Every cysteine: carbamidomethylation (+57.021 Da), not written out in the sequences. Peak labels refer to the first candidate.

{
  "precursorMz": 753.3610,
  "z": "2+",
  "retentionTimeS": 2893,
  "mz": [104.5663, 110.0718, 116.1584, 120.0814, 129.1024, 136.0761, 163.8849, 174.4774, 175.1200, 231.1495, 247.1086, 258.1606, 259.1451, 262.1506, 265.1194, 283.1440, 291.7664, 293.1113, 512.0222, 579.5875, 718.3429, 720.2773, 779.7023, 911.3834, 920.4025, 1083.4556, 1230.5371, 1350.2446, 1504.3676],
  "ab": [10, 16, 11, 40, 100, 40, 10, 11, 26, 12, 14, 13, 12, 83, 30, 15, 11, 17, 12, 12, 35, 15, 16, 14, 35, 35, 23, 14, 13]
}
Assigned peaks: imm. F = 120.0814 | imm. Y = 136.0761 | y1+ = 175.1200 | b2-H2O+ = 258.1606 | b2-NH3+ = 259.1451 | y2+ = 262.1506 | y6+ = 718.3429 | y8+ = 920.4025 | y9+ = 1083.4556 | y10+ = 1230.5371
Interpretation: KFFYSDQNVDSR
Reliability: 99%
Modifications: none
Elemental formula: C67H96N18O22
Theoretical neutral mass: 1504.6947 Da
Precursor error: +8.5 ppm
Explained intensity: 49%
Neutral mass: 1504.707 Da
Residues whose order the peaks leave open: K1-F2, S5-D6, Q7-D10

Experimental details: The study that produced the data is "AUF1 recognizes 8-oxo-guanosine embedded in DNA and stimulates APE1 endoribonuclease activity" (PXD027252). Sample organism: Homo sapiens. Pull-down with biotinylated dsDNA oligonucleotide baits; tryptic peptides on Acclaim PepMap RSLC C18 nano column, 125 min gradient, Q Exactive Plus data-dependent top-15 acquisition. The sample: treatment: bait: dsDNA with 8-oxo-riboG. Enzyme used for proteolysis: trypsin. Method used for fragmentation: HCD.